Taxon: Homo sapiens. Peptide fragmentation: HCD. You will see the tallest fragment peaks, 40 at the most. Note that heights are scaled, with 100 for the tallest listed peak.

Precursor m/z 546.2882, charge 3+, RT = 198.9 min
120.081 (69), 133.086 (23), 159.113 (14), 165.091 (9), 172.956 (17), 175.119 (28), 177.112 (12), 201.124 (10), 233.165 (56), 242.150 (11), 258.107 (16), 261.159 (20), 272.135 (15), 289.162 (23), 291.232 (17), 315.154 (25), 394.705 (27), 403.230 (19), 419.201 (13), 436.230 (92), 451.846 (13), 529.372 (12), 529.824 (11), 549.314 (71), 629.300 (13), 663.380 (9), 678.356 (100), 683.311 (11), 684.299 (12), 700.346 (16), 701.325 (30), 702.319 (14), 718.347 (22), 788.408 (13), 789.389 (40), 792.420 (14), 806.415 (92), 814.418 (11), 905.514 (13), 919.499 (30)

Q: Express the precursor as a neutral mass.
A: Mass (neutral) 1635.843 Da, computed as (m/z − 1.00728) × 3.

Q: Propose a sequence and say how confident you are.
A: FIGNNTAIQEIFNR, probability 99%

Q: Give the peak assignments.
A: 120.081 (immonium F), 175.119 (y1), 233.165 (a2), 242.150 (int(IQ)), 258.107 (int(QE)), 261.159 (b2), 272.135 (y2-NH3), 289.162 (y2), 394.705 (y6-H2O²⁺), 419.201 (y3-NH3), 436.230 (y3), 549.314 (y4), 629.300 (b6-H2O), 678.356 (y5), 700.346 (b7-H2O), 701.325 (b7-NH3), 718.347 (b7), 788.408 (y6-H2O), 789.389 (y6-NH3), 806.415 (y6), 919.499 (y7)

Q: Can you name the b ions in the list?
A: b2 and b7.